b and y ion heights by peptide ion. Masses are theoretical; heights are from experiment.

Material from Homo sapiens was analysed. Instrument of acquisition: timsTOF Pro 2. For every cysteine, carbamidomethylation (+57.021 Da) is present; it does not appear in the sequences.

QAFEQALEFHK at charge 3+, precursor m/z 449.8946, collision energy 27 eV
347.171; 64 b3 | 560.283; 66 y4 | 604.273; 42 b5 | 673.367; 100 y5 | 675.310; 28 b6 |
744.404; 48 y6 | 1001.505; 43 y8

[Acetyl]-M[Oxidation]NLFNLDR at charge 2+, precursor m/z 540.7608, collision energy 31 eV
304.096; 100 b2 | 403.230; 90 y3 | 417.180; 86 b3 | 517.273; 70 y4 | 664.341; 73 y5 |
777.425; 79 y6 | 891.468; 90 y7

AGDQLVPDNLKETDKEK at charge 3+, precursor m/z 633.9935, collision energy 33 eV
244.093; 34 b3 | 276.155; 17 y2 | 372.151; 22 b4 | 404.250; 14 y3 | 485.235; 12 b5 |
584.304; 12 b6 | 610.312; 25 y10(2+) | 658.838; 100 y11(2+) | 708.372; 38 y12(2+) | 749.368; 15 y6 |
764.914; 20 y13(2+) | 828.944; 12 y14(2+) | 877.434; 24 b16(2+) | 877.463; 6 y7 | 886.457; 19 y15(2+) |
914.968; 18 y16(2+) | 1219.616; 14 y10 | 1316.669; 15 y11

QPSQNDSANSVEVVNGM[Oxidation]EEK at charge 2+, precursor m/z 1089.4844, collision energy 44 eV
552.233; 100 y4 | 555.252; 79 b5 | 723.298; 46 y6 | 921.435; 62 y8 | 942.391; 77 b9 |
1050.477; 44 y9

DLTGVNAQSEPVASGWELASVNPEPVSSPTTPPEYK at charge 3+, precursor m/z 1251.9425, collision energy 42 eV
536.271; 53 y4 | 633.324; 100 y5 | 671.336; 28 b7 | 764.880; 71 y14(2+) | 821.902; 78 y15(2+) |
871.436; 76 y16(2+) | 886.427; 39 b9 | 914.952; 44 y17(2+) | 932.472; 43 y8 | 1015.469; 26 b10 |
1019.504; 68 y9 | 1211.590; 42 b12 | 1272.119; 63 y24(2+) | 1282.627; 28 b13 | 1302.658; 24 y12 |
1431.700; 34 y13 | 1528.753; 51 y14 | 1542.246; 77 y29(2+)

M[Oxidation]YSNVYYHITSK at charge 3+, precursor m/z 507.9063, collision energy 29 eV
234.145; 36 y2 | 293.171; 8 y5(2+) | 311.106; 25 b2 | 335.193; 48 y3 | 448.277; 100 y4 |
456.235; 39 y7(2+) | 505.769; 75 y8(2+) | 512.181; 18 b4 | 562.790; 48 y9(2+) | 585.336; 91 y5 |
606.306; 19 y10(2+) | 611.249; 11 b5 | 748.399; 61 y6 | 911.462; 33 y7 | 937.376; 25 b7 |
1010.531; 26 y8 | 1124.573; 39 y9

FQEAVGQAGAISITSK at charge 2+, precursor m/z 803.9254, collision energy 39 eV
335.193; 14 y3 | 405.177; 18 b3 | 476.214; 91 b4 | 535.309; 33 y5 | 575.282; 33 b5 |
760.362; 49 b7 | 776.451; 26 y8 | 831.400; 37 b8 | 847.488; 30 y9 | 1032.568; 100 y11

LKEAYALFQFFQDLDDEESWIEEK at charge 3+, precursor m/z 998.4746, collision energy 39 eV
242.186; 54 b2 | 276.155; 29 y2 | 405.198; 62 y3 | 442.266; 56 b4 | 518.282; 38 y4 |
605.329; 37 b5 | 606.327; 100 b10(2+) | 676.366; 46 b6 | 704.361; 44 y5 | 743.890; 57 b12(2+) |
789.451; 36 b7 | 791.393; 37 y6 | 801.404; 65 b13(2+) | 857.946; 84 b14(2+) | 891.889; 41 y14(2+) |
915.459; 54 b15(2+) | 920.436; 29 y7 | 936.519; 35 b8 | 972.973; 39 b16(2+) | 1029.452; 47 y16(2+) |
1049.479; 56 y8 | 1102.015; 25 b18(2+) | 1102.987; 48 y17(2+) | 1164.505; 8 y9 | 1211.646; 46 b10 |
1279.532; 29 y10 | 1359.634; 44 b22(2+) | 1486.773; 34 b12

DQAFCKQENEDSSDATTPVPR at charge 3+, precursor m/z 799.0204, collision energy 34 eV
468.293; 52 y4 | 573.275; 100 y11(2+) | 670.388; 74 y6 | 741.425; 29 y7 | 823.369; 75 y15(2+) |
943.484; 45 y9 | 1076.484; 60 y19(2+)